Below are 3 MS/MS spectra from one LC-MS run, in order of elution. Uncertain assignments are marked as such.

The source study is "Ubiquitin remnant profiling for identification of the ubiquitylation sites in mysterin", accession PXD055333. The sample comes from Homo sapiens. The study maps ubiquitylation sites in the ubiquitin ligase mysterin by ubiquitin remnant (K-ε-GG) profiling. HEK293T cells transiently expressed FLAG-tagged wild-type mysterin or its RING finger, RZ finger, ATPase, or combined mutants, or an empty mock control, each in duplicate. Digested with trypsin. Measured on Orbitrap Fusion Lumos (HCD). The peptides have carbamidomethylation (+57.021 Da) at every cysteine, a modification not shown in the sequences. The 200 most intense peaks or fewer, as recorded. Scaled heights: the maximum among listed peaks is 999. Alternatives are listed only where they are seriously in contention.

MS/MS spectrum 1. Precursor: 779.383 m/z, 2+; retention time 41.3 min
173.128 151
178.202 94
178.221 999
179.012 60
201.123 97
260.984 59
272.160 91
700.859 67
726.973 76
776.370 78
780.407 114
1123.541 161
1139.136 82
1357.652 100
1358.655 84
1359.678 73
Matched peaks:
| m/z | ion |
|---|---|
| 173.128 | a2 |
| 201.123 | b2 |
| 272.160 | b3 |
| 1123.541 | y9 |
| 1357.652 | y11 |
| 1358.655 | y11 iso1 |
Proposed sequence: TVAYTEQK[+114.0429]MTSGK (85%)

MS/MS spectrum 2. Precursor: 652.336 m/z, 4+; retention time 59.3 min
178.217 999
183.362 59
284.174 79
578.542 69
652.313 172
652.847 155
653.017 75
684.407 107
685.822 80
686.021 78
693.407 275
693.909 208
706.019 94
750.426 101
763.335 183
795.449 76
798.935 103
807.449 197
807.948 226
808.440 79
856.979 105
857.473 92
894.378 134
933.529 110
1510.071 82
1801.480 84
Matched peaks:
| m/z | ion |
|---|---|
| 284.174 | y2 |
| 684.407 | y11-H2O²⁺ |
| 693.407 | y11²⁺ |
| 693.909 | y11²⁺ iso1 |
| 750.426 | y12²⁺ |
| 763.335 | b7 |
| 798.935 | y13-NH3²⁺ |
| 807.449 | y13²⁺ |
| 807.948 | y13²⁺ iso1 |
| 856.979 | y14²⁺ |
| 857.473 | y14²⁺ iso1 |
| 894.378 | b8 |
| 933.529 | y8 |
Proposed sequence: EHDPVGQMVNNPK[+114.0429]IHLAQSLHK (90%)

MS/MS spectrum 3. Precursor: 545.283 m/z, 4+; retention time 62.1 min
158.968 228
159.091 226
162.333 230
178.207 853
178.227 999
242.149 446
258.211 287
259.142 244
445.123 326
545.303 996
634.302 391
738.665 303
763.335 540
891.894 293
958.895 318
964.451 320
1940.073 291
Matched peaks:
| m/z | ion |
|---|---|
| 159.091 | immonium W |
| 242.149 | b2 |
| 634.302 | y4 |
| 763.335 | y5 |
Proposed sequence: IQQLHPANAK[+114.0429]TVEWDWK (60%)